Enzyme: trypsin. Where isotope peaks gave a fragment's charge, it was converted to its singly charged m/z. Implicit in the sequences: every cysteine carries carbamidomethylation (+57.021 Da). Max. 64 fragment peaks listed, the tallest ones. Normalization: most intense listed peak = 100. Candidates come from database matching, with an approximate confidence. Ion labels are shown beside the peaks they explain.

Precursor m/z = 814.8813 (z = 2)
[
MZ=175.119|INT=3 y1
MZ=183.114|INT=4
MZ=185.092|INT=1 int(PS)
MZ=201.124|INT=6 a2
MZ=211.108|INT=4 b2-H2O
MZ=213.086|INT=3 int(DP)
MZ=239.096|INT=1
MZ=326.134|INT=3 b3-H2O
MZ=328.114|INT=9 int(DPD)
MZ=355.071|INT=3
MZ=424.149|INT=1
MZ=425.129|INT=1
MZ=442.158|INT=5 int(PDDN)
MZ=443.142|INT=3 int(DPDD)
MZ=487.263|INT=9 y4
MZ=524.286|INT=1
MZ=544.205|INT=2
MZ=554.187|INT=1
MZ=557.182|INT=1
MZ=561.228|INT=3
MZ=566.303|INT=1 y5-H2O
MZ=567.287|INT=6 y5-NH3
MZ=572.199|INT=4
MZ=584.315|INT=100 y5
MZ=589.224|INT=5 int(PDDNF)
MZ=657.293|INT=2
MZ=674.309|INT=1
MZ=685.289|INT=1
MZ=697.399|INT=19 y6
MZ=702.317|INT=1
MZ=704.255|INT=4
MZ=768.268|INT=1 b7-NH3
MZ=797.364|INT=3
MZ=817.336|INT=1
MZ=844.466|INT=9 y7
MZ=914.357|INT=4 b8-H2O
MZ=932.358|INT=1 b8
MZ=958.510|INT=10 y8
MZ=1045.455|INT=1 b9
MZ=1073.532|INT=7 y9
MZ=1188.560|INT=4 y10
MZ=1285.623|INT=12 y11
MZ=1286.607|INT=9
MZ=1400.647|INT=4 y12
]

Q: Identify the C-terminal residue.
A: R (arginine).

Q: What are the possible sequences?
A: EVDPDDNFLPPSQR [0.99]

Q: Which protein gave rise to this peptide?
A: Tropomodulin-1 isoform X1 (LOC118281560, A0A9R0DK05, Spodoptera frugiperda), residues 84 to 97 (shared; other genes: 2).

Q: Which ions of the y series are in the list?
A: y1, y4, y5, y6, y7, y8, y9, y10, y11 and y12.